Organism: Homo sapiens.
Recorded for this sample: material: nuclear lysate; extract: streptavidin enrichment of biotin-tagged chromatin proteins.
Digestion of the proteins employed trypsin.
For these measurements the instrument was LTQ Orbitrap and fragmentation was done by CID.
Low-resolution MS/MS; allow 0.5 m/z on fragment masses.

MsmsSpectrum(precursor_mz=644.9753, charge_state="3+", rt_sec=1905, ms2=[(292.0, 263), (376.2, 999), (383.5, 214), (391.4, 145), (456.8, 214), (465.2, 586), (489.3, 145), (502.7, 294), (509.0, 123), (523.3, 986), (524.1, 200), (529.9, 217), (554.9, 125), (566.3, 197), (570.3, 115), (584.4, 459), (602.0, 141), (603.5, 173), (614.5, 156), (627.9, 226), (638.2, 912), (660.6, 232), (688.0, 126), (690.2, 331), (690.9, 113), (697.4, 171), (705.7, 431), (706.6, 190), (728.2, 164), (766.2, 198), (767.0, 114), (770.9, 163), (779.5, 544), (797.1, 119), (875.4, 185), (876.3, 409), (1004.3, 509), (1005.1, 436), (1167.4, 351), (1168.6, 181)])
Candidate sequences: {"QVQEENFEYQDFK[TMT6plex]": "near certain"}
Elemental formula: C84[13C]4H126N19[15N]O29; Calculated mass: 1931.9104 Da; Precursor error: -3.3 ppm; Backbone bonds with an ion: 8 of 12; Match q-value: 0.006; Taxon: Homo sapiens
Interpreted peaks:
* 376.2 = y1
* 523.3 = y2
* 638.2 = y3
* 465.2 = y5++
* 779.5 = b12++
* 1004.3 = b8
* 584.4 = b9++
* 705.7 = b11++
* 1167.4 = b9
* 502.7 = b8++
* 660.6 = y8++
* 529.9 = y6++
* 524.1 = y2 13C
* 766.2 = y4
* 875.4 = b7
* 603.5 = y7++
* 728.2 = b6
* 767.0 = y4 13C